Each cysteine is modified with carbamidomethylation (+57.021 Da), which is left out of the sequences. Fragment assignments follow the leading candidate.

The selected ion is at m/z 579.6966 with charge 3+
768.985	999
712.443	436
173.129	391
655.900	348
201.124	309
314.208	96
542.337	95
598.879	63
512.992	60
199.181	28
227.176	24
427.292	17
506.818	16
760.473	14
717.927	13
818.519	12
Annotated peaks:
a2 173.129
int IL-CO 199.181
b2 201.124
int IL 227.176
b3 314.208
b4 427.292
y8(2+) 506.818
y13(3+) 512.992
y9(2+) 542.337
y10(2+) 598.879
y11(2+) 655.900
y12(2+) 712.443
y13-NH3(2+) 760.473
y13(2+) 768.985
y14(2+) 818.519
Candidate: TVILNIAEIVRLVQR 99%
Chemical formula: C78H141N23O21
Share of listed intensity explained: 100%
Backbone bonds with an ion: 7 of 14
Neutral mass: 1736.068 Da

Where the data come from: Conditions of this sample: run type: standard. Fragmented by HCD. No biological sample was used; the peptides were synthesised.